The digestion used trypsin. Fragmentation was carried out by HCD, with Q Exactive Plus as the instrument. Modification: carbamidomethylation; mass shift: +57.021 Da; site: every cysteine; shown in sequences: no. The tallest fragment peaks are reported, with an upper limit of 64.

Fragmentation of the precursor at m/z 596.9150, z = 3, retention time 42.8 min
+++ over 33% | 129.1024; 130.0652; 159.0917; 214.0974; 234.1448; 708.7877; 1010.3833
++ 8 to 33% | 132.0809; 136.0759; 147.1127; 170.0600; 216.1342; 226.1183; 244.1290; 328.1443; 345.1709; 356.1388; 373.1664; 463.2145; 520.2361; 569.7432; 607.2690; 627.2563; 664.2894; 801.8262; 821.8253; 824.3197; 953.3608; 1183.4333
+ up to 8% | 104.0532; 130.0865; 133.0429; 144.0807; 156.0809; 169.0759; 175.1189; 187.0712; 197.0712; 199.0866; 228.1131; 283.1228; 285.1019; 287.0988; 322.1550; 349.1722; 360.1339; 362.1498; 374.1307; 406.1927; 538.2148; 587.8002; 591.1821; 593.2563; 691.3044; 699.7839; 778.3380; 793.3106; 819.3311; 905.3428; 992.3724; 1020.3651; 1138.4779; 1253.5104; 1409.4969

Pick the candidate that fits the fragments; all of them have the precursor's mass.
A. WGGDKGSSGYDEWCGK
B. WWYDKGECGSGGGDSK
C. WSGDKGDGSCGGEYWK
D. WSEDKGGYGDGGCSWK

Pick B, WWYDKGECGSGGGDSK. Counting the matched b and y ions gives 4 for A, 18 for B, 3 for C and 3 for D.

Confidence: confident, 99%
Labelled peaks: 159.0917: immonium W, 234.1448: y2+, 129.1024: y1-H2O+, 1010.3833: y11+, 708.7877: y14++, 569.7432: y12++, 345.1709: a2+, 664.2894: y8+, 824.3197: y9+, 520.2361: y6+, 627.2563: y13++, 801.8262: y15++, 147.1127: y1+, 136.0759: immonium Y, 373.1664: b2+, 244.1290: internal DK, 463.2145: y5+, 216.1342: y2-H2O+, 607.2690: y7+, 953.3608: y10+, 130.0865: y1-NH3+, 699.7839: y14-H2O++, 1253.5104: y13+, 133.0429: immonium C(cam), 992.3724: y11-H2O+, 1138.4779: y12+, 406.1927: y4+, 793.3106: y15-NH3++, 187.0712: internal GE, 349.1722: y3+, 287.0988: internal GGGD